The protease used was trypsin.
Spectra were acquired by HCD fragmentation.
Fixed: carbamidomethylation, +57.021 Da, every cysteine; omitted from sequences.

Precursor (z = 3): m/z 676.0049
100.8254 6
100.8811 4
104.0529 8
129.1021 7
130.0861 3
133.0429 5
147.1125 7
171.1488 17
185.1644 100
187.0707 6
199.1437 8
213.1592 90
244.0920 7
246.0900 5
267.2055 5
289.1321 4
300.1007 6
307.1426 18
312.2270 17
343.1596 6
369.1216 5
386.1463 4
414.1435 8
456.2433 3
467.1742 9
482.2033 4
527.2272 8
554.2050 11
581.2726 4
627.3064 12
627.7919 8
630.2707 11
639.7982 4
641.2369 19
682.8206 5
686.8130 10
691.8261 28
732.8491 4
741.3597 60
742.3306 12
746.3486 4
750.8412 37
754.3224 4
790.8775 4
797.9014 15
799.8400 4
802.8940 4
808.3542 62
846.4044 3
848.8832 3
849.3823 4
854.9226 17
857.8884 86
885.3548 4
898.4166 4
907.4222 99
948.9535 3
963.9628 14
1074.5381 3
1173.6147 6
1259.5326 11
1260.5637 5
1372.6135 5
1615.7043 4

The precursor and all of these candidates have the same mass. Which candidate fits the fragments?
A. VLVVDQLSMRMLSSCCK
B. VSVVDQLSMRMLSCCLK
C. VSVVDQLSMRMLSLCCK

The answer is VLVVDQLSMRMLSSCCK, option A. Count the b and y ions that match: 19 for A, 2 for B and 4 for C.

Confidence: 99%
Fragment matches: 104.0529 imm. M, 129.1021 y1-H2O, 130.0861 y1-NH3, 133.0429 imm. C(cam), 147.1125 y1, 171.1488 internal-VV-CO, 185.1644 a2, 199.1437 internal-VV, 213.1592 b2, 244.0920 internal-DQ, 289.1321 y2-H2O, 307.1426 y2, 312.2270 b3, 343.1596 internal-VDQ, 456.2433 internal-VDQL, 467.1742 y3, 554.2050 y4, 630.2707 y10 2+, 641.2369 y5, 686.8130 y11 2+, 742.3306 y12-NH3 2+, 750.8412 y12 2+, 754.3224 y6, 799.8400 y13-NH3 2+, 808.3542 y13 2+, 848.8832 y14-H2O 2+, 849.3823 y14-NH3 2+, 857.8884 y14 2+, 885.3548 y7, 898.4166 y15-H2O 2+, 907.4222 y15 2+, 963.9628 y16 2+, 1259.5326 y10, 1372.6135 y11, 1615.7043 y13